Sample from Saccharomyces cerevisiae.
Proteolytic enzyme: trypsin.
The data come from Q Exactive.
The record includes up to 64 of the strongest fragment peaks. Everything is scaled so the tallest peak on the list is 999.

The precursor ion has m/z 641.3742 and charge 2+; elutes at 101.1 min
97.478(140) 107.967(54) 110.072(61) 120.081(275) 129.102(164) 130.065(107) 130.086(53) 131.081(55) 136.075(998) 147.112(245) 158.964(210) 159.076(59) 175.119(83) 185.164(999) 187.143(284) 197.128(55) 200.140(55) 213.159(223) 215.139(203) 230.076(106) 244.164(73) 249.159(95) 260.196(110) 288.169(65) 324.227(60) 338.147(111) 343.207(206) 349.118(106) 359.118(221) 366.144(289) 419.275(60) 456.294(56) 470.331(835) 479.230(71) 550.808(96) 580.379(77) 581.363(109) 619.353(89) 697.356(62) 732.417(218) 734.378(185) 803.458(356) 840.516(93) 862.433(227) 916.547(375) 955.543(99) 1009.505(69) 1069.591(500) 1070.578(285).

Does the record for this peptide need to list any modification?
Nope.

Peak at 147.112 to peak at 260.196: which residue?
Delta = 113.084; match: leucine or isoleucine (L/I) (residue mass 113.084).

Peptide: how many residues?
Residue count: 11.

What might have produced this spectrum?
LVNDEIQPILK
Confidence: 99%
Not ruled out: -

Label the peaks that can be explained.
y1 147.11, y2 260.20, y4 470.33, y7 840.52, y8 955.54, y9 1069.59, b2 213.16, y1-H2O 129.10, y1-NH3 130.09, y5-NH3 581.36, a2 185.16, internal PIL 324.23, internal NDE 359.12

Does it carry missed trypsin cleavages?
No missed cleavages.

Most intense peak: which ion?
The signal at m/z 185.164 corresponds to a2, namely the first 2 residues (LV), charge 1+, minus CO.

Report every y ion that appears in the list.
y1, y2, y4, y7, y8 and y9.

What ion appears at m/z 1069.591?
Ion: y9. m/z: 1069.591. Corresponds to the last 9 residues (NDEIQPILK), charge 1+.